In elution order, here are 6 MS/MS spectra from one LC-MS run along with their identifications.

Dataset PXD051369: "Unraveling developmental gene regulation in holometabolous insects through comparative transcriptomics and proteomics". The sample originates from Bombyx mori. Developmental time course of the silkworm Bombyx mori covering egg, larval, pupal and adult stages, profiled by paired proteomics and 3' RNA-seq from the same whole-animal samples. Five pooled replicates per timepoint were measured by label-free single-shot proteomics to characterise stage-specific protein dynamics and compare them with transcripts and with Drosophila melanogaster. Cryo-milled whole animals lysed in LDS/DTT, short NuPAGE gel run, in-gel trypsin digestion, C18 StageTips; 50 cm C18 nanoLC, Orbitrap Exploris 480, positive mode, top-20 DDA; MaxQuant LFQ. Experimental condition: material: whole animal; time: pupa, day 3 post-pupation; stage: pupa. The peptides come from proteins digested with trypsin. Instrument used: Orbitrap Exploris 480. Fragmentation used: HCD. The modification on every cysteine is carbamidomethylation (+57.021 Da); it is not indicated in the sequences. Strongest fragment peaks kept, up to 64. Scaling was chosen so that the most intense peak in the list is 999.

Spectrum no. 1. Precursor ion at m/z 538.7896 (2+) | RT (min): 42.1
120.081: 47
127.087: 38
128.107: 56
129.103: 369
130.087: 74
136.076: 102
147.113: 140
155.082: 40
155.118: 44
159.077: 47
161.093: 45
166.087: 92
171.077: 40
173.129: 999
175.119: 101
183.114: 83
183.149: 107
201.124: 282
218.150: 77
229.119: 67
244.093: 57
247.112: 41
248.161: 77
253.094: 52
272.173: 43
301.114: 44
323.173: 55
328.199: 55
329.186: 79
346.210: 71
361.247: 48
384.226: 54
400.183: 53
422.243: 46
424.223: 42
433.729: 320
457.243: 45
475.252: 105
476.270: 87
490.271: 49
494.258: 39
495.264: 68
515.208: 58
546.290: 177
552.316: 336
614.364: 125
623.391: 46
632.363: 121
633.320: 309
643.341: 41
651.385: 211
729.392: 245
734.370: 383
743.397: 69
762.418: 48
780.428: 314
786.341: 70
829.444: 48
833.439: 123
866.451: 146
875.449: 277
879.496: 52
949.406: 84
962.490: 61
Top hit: TVDQGVDITK as its M+1 isotope
Match confidence: high, 99%
Other candidates: none
PTMs: none; Calculated monoisotopic mass: 1074.5557 Da; Protein's organism: Bombyx mori
Fragment matches: 129.103 [y1-18]; 130.087 [y1-17]; 147.113 [y1]; 173.129 [a2]; 183.114 [b2-18]; 201.124 [b2]; 248.161 [y2]; 301.114 [internal DQG]; 361.247 [y3]; 400.183 [internal VDQG]; 476.270 [y4]; 632.363 [y6]; 743.397 [y7-17]; 875.449 [y8]

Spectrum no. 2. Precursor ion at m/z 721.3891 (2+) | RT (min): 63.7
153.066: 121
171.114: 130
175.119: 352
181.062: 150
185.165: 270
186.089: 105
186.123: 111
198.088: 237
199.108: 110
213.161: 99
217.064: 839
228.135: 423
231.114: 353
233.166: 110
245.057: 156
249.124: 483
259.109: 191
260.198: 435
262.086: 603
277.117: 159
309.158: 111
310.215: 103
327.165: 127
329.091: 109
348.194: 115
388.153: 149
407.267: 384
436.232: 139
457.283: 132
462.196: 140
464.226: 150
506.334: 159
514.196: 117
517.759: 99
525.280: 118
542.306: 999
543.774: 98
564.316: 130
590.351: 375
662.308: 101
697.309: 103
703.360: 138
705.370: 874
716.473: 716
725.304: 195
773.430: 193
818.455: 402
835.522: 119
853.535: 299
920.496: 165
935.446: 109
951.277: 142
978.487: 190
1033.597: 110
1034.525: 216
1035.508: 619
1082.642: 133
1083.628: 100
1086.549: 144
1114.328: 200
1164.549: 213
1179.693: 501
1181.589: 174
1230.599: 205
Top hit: M[+15.9949]NPTQHPIVFLK as its M+1 isotope
Match confidence: high, 99%
Other candidates: none
PTMs: oxidation on M1; Calculated monoisotopic mass: 1439.7595 Da
Fragment matches: 198.088 [b2-64]; 245.057 [b2-17]; 260.198 [y2]; 262.086 [b2]; 309.158 [internal PTQ-18]; 310.215 [internal PIV]; 327.165 [internal PTQ]; 407.267 [y3]; 457.283 [internal PIVF]; 464.226 [internal PTQH]; 506.334 [y4]; 517.759 [b9^2]; 590.351 [y10^2]; 697.309 [a6]; 716.473 [y6]; 725.304 [b6]; 853.535 [y7]; 935.446 [b8]; 1034.525 [b9]; 1082.642 [y9]; 1164.549 [b10-17]; 1179.693 [y10]; 1181.589 [b10]

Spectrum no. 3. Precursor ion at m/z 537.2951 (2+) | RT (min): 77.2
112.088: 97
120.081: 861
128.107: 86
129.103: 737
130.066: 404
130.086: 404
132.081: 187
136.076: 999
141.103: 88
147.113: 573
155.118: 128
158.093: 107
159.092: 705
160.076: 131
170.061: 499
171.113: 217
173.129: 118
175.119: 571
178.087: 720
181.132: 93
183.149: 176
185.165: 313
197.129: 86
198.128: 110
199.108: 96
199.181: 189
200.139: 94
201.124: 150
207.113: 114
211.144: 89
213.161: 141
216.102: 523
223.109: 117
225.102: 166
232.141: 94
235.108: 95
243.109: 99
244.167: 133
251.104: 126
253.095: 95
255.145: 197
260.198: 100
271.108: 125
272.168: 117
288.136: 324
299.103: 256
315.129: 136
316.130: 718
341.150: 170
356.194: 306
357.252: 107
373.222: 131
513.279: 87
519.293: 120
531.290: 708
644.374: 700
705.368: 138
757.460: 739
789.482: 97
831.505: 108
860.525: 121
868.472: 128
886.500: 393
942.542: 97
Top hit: WEIIGTPTR as its M+1 isotope
Match confidence: high, 99%
Other candidates: none
PTMs: none; Calculated monoisotopic mass: 1071.5713 Da; Protein's organism: Bombyx mori
Fragment matches: 112.088 [immonium R-17]; 158.093 [y1-17]; 159.092 [immonium W]; 175.119 [y1]; 288.136 [a2]; 316.130 [b2]; 356.194 [y3-17]; 373.222 [y3]; 513.279 [y5-18]; 531.290 [y5]; 644.374 [y6]; 757.460 [y7]; 886.500 [y8]

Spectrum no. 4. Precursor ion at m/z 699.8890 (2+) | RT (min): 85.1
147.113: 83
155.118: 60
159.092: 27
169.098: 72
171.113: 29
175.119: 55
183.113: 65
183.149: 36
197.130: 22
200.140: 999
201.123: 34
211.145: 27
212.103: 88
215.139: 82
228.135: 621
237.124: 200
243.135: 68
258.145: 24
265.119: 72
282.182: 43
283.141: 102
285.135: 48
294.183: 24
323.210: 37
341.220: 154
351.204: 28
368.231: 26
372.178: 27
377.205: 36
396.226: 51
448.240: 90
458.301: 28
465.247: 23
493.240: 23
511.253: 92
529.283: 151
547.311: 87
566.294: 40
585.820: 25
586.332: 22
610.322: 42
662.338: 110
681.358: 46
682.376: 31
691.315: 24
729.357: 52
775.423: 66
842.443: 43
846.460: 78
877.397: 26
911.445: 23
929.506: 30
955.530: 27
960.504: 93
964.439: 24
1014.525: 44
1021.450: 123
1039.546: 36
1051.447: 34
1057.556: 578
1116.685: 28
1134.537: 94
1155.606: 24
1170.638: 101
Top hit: NILPNAIDVATEK as its M+1 isotope
Match confidence: high, 99%
Other candidates: none
PTMs: none; Calculated monoisotopic mass: 1396.7562 Da; Protein's organism: Bombyx mori
Fragment matches: 147.113 [y1]; 171.113 [internal VA]; 183.149 [internal LP-28]; 200.140 [a2]; 211.145 [internal LP]; 212.103 [internal PN]; 228.135 [b2]; 258.145 [y2-18]; 283.141 [internal PNA]; 323.210 [b3-18]; 341.220 [b3]; 377.205 [y3]; 396.226 [internal LPNA]; 448.240 [y4]; 511.253 [internal PNAID]; 529.283 [y10^2]; 547.311 [y5]; 585.820 [y11^2]; 610.322 [internal PNAIDV]; 662.338 [y6]; 775.423 [y7]; 846.460 [y8]; 960.504 [y9]; 1039.546 [y10-18]; 1057.556 [y10]; 1170.638 [y11]

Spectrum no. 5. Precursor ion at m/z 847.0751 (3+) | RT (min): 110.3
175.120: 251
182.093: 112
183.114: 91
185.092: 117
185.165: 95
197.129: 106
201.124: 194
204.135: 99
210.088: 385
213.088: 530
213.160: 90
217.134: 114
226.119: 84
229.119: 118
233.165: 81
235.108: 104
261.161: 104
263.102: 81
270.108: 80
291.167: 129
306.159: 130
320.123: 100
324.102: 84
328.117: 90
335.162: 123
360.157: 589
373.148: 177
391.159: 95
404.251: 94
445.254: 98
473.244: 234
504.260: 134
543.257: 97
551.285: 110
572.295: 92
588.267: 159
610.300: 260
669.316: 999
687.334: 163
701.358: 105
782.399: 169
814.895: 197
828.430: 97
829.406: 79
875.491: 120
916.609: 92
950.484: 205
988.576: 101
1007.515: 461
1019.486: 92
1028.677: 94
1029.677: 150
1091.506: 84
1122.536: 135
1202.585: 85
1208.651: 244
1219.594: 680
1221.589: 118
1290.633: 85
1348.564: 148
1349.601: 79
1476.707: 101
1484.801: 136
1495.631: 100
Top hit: LDPDFLVDFGAEPDGPALPHEMR as its M+1 isotope
Match confidence: high, 99%
Other candidates: none
PTMs: none; Calculated monoisotopic mass: 2537.1897 Da
Fragment matches: 175.120 [y1]; 185.092 [internal DP-28]; 185.165 [internal LV-28]; 201.124 [a2]; 213.088 [internal DP]; 213.160 [internal LV]; 226.119 [internal GPA]; 229.119 [b2]; 233.165 [internal FL-28]; 235.108 [internal DF-28]; 261.161 [internal FL]; 263.102 [internal DF]; 270.108 [internal PDG]; 306.159 [y2]; 320.123 [internal DFG]; 328.117 [internal DPD]; 335.162 [y5^2]; 360.157 [internal PDF]; 473.244 [internal PDFL]; 504.260 [y9^2]; 551.285 [internal PDGPAL]; 588.267 [b5]; 610.300 [y11^2]; 669.316 [y5]; 687.334 [internal PDFLVD]; 701.358 [b6]; 782.399 [y6]; 950.484 [y8]; 1007.515 [y9]; 1122.536 [y10]; 1219.594 [y11]; 1476.707 [y14]

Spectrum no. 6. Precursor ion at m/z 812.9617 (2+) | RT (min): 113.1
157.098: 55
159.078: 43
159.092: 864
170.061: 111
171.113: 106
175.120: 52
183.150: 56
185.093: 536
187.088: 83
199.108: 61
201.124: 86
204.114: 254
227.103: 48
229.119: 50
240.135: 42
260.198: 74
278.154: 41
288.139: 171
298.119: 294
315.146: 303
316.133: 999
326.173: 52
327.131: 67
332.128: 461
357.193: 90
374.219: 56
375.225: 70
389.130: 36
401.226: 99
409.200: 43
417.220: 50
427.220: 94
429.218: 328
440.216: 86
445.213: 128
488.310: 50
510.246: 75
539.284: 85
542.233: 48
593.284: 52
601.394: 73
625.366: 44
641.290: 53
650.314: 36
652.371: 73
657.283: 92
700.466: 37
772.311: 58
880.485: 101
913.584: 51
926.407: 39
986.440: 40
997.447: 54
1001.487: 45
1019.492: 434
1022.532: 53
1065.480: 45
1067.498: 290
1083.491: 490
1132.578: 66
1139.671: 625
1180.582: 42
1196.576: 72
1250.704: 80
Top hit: AVWQPEVNVLLDLK as its M+1 isotope
Match confidence: high, 99%
Other candidates: none
PTMs: none; Calculated monoisotopic mass: 1622.9032 Da
Fragment matches: 159.092 [immonium W]; 171.113 [b2]; 260.198 [y2]; 326.173 [internal PEV]; 357.193 [b3]; 375.225 [y3]; 440.216 [internal PEVN]; 488.310 [y4]; 539.284 [internal PEVNV]; 601.394 [y5]; 625.366 [y11-18^2]; 652.371 [internal PEVNVL]; 700.466 [y6]; 1139.671 [y10]; 1250.704 [y11-17]